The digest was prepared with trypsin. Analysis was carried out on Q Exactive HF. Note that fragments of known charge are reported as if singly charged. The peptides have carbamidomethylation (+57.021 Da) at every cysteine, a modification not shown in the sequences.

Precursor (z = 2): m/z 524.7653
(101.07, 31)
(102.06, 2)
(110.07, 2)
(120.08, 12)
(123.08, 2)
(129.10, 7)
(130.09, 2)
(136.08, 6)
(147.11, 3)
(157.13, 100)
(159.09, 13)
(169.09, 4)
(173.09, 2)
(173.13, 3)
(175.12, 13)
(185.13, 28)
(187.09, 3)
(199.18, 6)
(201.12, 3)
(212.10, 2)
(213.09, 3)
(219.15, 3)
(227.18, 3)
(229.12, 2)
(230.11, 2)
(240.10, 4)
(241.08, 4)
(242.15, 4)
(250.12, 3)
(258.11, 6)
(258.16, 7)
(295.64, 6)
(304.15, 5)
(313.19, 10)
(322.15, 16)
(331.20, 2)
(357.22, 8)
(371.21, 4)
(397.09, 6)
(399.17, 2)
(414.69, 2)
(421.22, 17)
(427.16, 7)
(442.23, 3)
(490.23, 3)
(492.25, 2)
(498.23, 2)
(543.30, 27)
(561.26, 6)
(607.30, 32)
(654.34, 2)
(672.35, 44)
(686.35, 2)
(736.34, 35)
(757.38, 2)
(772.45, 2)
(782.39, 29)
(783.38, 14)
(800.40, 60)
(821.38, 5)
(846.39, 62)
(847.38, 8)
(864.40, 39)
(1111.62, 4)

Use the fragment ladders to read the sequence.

From precursor m/z 524.7653 and charge 2+, the neutral mass comes to 1047.516 Da.

y series, C-terminal end first, starting from the mass of water plus a proton (19.018):
y1 175.12: +156.10 = R
y2 322.15: +147.03 = M(+15.99)
y3 421.22: +99.07 = V
y4 607.30: +186.08 = W
y5 736.34: +129.04 = E
y6 864.40: +128.06 = Q
Delta (MH+ - last y): 184.12 = a gap that fits A + L/I (order open)

b ladder, starting at 1.007 for a proton, read from the N-terminus:
b2 185.13: +184.12 = a gap that fits A + L/I (order open)
b3 313.19: +128.06 = Q
b4 442.23: +129.04 = E

Combined: <gap 184.12>QEWVM[Oxidation]R. These steps give only the mass of each gap.

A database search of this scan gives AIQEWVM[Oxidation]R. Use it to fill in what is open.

184.12 = AI (calculated 184.121)
The whole peptide comes to 1047.517 Da, against 1047.516 measured.

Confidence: confident
Assigned peaks: 101.07 [Q immonium] | 102.06 [E immonium] | 157.13 [a2] | 159.09 [W immonium] | 175.12 [y1] | 185.13 [b2] | 230.11 [int. QE-CO] | 240.10 [int. QE-H2O] | 242.15 [int. IQ] | 258.11 [int. QE] | 258.16 [y2-CH4SO] | 295.64 [y4-NH3(2+)] | 304.15 [y4(2+)] | 313.19 [b3] | 322.15 [y2] | 357.22 [y3-CH4SO] | 421.22 [y3] | 442.23 [b4] | 543.30 [y4-CH4SO] | 607.30 [y4] | 672.35 [y5-CH4SO] | 736.34 [y5] | 800.40 [y6-CH4SO] | 846.39 [y6-H2O] | 847.38 [y6-NH3] | 864.40 [y6]